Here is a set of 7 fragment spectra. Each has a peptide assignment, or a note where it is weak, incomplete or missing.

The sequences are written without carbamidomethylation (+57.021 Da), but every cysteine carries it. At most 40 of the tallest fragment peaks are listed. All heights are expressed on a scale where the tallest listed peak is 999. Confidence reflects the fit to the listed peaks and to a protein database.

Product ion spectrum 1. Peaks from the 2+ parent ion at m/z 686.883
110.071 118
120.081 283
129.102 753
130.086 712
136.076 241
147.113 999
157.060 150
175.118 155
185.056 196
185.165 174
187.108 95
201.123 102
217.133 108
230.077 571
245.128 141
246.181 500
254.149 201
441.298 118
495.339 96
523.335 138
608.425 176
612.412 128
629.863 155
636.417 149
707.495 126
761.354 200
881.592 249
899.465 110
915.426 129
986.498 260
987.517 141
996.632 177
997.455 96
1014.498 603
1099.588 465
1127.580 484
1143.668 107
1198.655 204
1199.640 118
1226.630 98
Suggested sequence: NN(deam)FDLRPGVIVK
Estimated confidence: 80%
Runners-up: N(deam)NFDLRPGVIVK - 20%
The doubt is over which residue is modified.
Species: Neurospora crassa
Neutral mass: 1371.751 Da
Explained peaks for the first candidate: y1 (147.113) | y2 (246.181) | y6 (612.412) | y8 (881.592) | y8++ (441.298) | y9 (996.632) | y10 (1143.668) | y11++ (629.863) | b2 (230.077) | b6 (761.354) | b8 (915.426) | b9 (1014.498) | b10 (1127.580) | b11 (1226.630) | y1-H2O (129.102) | y1-NH3 (130.086) | b9-NH3 (997.455) | a9 (986.498) | a10 (1099.588) | a11 (1198.655) | internal PGV (254.149) | imm F (120.081)

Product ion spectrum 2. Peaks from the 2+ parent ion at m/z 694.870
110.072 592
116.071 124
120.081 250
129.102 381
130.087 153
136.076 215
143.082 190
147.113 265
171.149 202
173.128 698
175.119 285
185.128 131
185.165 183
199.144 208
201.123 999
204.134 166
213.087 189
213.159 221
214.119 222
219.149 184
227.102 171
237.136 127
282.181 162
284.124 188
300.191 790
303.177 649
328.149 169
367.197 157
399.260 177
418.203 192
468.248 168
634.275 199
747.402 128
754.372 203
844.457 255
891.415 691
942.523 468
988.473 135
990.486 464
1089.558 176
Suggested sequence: TVVVVGTVTDDNR(me)
Estimated confidence: 40%
Runners-up: TVVVVGTVTDD(me)NR - 30%
The doubt is over which residue is modified.
Neutral mass: 1387.725 Da
Explained peaks for the first candidate: y2 (303.177) | y3 (418.203) | y5 (634.275) | y8 (891.415) | y9 (990.486) | y10 (1089.558) | b2 (201.123) | b3 (300.191) | b4 (399.260) | b3-H2O (282.181) | a2 (173.128) | internal VV-CO (171.149) | internal VV (199.144)

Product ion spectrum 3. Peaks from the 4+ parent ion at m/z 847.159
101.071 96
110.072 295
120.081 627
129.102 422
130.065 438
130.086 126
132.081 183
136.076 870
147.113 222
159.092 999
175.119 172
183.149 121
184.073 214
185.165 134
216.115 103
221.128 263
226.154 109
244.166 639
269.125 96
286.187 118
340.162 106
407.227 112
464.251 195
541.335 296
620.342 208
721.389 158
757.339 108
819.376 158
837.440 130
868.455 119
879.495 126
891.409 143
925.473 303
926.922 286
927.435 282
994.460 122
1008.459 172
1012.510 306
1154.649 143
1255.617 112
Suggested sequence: KLCNPEDMLQHFPNGAYIGWSGFTGVGYPK with an M+2 precursor
Estimated confidence: 90%
Chemical formula: C155H223N39O43S2
Calculated monoisotopic mass: 3382.5903 Da
Intensity explained: 68%
Species: Neurospora crassa
Neutral mass: 3384.607 Da (M+2 peak)
Explained peaks: y1 (147.113) | y2 (244.166) | y3 (407.227) | y4 (464.251) | y6 (620.342) | y7 (721.389) | y8 (868.455) | y9 (925.473) | y10 (1012.510) | y12 (1255.617) | b15++ (891.409) | b16++ (926.922) | b17++ (1008.459) | y1-H2O (129.102) | y1-NH3 (130.086) | y2-H2O (226.154) | internal PNG (269.125) | internal PNGA (340.162) | imm Q (101.071) | imm H (110.072) | imm F (120.081) | imm Y (136.076) | imm W (159.092)

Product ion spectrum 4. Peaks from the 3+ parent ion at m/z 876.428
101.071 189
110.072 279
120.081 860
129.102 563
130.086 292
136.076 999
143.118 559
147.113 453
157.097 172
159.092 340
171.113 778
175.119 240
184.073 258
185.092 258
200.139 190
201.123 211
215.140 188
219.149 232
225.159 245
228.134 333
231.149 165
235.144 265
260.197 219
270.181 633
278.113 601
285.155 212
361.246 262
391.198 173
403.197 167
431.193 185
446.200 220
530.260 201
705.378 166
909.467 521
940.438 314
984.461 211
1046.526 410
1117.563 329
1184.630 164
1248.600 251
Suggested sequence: GLVYNLSPSFNWMAHGFTQDTLK with an M+1 precursor
Estimated confidence: 75%
Runners-up: GLVYN(deam)LSPSFNWMAHGFTQDTLK - 15%; GLVYNLSPSFN(deam)WMAHGFTQDTLK - 5%
Deamidation and a 13C precursor both add about 1 Da.
Species: Neurospora crassa
Neutral mass: 2626.262 Da (M+1 peak)
Explained peaks for the first candidate: y1 (147.113) | y2 (260.197) | y3 (361.246) | y6 (705.378) | y8 (909.467) | y9 (1046.526) | y10 (1117.563) | y11 (1248.600) | y16++ (940.438) | b2 (171.113) | b3 (270.181) | y1-H2O (129.102) | y1-NH3 (130.086) | b5-NH3 (530.260) | a2 (143.118) | internal SP-CO (157.097) | internal SP (185.092) | internal NL-CO (200.139) | internal LS (201.123) | internal TL (215.140) | internal NL (228.134) | internal YN (278.113) | internal YNL (391.198) | internal PSFN (446.200) | imm Q (101.071) | imm H (110.072) | imm F (120.081) | imm Y (136.076) | imm W (159.092)

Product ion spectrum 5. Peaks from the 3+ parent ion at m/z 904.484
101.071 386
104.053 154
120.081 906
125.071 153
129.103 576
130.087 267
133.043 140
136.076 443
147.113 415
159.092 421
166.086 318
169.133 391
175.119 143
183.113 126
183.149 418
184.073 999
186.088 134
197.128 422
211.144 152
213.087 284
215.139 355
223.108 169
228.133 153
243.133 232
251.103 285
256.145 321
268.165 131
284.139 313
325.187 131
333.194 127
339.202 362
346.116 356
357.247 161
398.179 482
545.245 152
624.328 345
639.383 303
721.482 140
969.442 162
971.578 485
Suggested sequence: QEPLGVCGQIIPWNFPLLMLAWK with an M+1 precursor
Estimated confidence: 60%
Neutral mass: 2710.430 Da (M+1 peak)
Explained peaks: y1 (147.113) | y2 (333.194) | y8 (971.578) | b6 (624.328) | b9 (969.442) | y1-H2O (129.103) | y1-NH3 (130.087) | a1 (101.071) | internal PLG (268.165) | internal CGQ (346.116) | imm M (104.053) | imm F (120.081) | imm C(cam) (133.043) | imm W (159.092)

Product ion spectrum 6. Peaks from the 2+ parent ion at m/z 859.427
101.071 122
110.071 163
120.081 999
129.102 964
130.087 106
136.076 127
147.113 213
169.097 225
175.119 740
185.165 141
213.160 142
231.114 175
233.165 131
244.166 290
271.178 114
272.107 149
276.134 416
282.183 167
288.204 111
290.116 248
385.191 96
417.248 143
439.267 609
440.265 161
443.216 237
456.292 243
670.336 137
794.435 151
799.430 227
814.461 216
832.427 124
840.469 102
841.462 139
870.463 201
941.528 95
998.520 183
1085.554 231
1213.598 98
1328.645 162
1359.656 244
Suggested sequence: GAFIDQSQSLNIHMR with an M+1 precursor
Estimated confidence: 99%
Chemical formula: C73H117N23O23S
Calculated monoisotopic mass: 1715.8413 Da
Intensity explained: 37%
Species: Neurospora crassa
Neutral mass: 1716.839 Da (M+1 peak)
Explained peaks: y1 (175.119) | y3 (443.216) | y7 (870.463) | y8 (998.520) | y9 (1085.554) | y10 (1213.598) | y11 (1328.645) | b3 (276.134) | a2 (101.071) | imm H (110.071) | imm F (120.081)

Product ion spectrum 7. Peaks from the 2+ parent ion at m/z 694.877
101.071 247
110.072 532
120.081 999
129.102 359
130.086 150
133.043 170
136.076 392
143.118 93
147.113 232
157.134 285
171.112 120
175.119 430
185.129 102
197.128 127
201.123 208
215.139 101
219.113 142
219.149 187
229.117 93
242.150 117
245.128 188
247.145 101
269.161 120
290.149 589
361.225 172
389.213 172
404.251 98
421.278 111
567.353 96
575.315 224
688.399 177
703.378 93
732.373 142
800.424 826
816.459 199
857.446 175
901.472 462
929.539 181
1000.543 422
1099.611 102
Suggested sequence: AAFVVTPGSE(me)QIR
Estimated confidence: 80%
Neutral mass: 1387.739 Da
Explained peaks: y1 (175.119) | y6 (703.378) | y7 (800.424) | y8 (901.472) | y9 (1000.543) | y10 (1099.611) | b3 (290.149) | b4 (389.213) | a4 (361.225) | internal VT (201.123) | internal AF (219.113) | internal FV-CO (219.149) | internal QI (242.150) | internal FV (247.145) | imm Q (101.071) | imm F (120.081)

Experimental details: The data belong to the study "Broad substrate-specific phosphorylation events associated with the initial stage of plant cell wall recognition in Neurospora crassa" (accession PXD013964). Sample: Neurospora crassa. Sample details: strain: FGSC 2489; genotype: wild type; medium: Vogel's salts, pre-grown on 2% sucrose; treatment: glucomannodextrins; dose: 2 mM; time: 2 minute. The digesting enzyme was trypsin. Acquisition was done on Q Exactive.